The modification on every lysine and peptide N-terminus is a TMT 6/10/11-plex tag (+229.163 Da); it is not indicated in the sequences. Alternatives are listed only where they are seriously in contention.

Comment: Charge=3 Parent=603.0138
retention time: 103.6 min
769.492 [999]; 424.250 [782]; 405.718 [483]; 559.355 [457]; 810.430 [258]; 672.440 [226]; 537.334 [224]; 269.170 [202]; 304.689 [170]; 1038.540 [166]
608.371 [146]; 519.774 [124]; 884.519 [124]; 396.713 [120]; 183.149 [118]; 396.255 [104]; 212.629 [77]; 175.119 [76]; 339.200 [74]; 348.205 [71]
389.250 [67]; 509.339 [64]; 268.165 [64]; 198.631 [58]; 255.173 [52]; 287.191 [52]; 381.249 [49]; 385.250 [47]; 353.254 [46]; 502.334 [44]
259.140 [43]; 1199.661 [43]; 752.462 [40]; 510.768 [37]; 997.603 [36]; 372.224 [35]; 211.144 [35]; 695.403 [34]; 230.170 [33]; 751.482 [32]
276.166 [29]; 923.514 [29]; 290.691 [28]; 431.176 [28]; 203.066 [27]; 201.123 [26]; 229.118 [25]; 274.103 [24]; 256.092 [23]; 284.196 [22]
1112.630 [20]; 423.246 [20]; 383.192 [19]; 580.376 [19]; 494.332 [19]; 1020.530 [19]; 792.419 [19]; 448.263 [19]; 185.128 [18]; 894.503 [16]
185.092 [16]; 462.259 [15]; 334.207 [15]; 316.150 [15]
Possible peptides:
1) GHLASDLDPLGILTR, very high
Calculated monoisotopic mass: 1806.0202 Da
Intensity explained: 96%
Cleavages seen: 14 of 14
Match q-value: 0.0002
From protein: 2-oxoglutarate dehydrogenase, mitochondrial (Ogdh1, Q8IQQ0)
Position in protein: 141-155
Organism: Drosophila melanogaster
Precursor neutral mass: 1806.020 Da
Order taken from the database: none
Marked peaks:
- 175.119: y_1
- 183.149: int(PL-28)
- 185.128: int(LA)
- 201.123: int(DL-28)
- 203.066: int(SD)
- 211.144: int(PL)
- 212.629: b_2(2+)
- 229.118: int(DL)
- 230.170: intact tag
- 256.092: int(ASD-18)
- 259.140: y_2-17
- 268.165: int(PLG)
- 269.170: b_3(2+)
- 274.103: int(ASD)
- 276.166: y_2
- 284.196: int(LGI)
- 287.191: b_1
- 304.689: b_4(2+)
- 316.150: int(SDL)
- 339.200: b_5-18(2+)
- 348.205: b_5(2+)
- 372.224: y_3-17
- 381.249: int(PLGI)
- 383.192: int(DPLG)
- 385.250: y_7(2+)
- 389.250: y_3
- 396.255: a_2
- 396.713: b_6-18(2+)
- 405.718: b_6(2+)
- 424.250: b_2
- 431.176: int(SDLD)
- 462.259: b_7(2+)
- 494.332: int(PLGIL)
- 502.334: y_4
- 509.339: a_3
- 510.768: b_8-18(2+)
- 519.774: b_8(2+)
- 537.334: b_3
- 559.355: y_5
- 580.376: a_4
- 608.371: b_4
- 672.440: y_6
- 695.403: b_5
- 751.482: y_7-18
- 752.462: y_7-17
- 769.492: y_7
- 792.419: b_6-18
- 810.430: b_6
- 884.519: y_8
- 923.514: b_7
- 997.603: y_9
- 1020.530: b_8-18
- 1038.540: b_8
- 1112.630: y_10
- 1199.661: y_11

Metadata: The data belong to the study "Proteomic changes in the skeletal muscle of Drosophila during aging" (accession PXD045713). Organism: Drosophila melanogaster. Sample conditions: run type: fraction series; strain: w1118; material: thorax (skeletal muscle), male; mixed conditions: age 1 week and 8 weeks; fraction: 1. Proteins were digested with trypsin. Acquisition details: instrument Orbitrap Fusion, fragmentation HCD.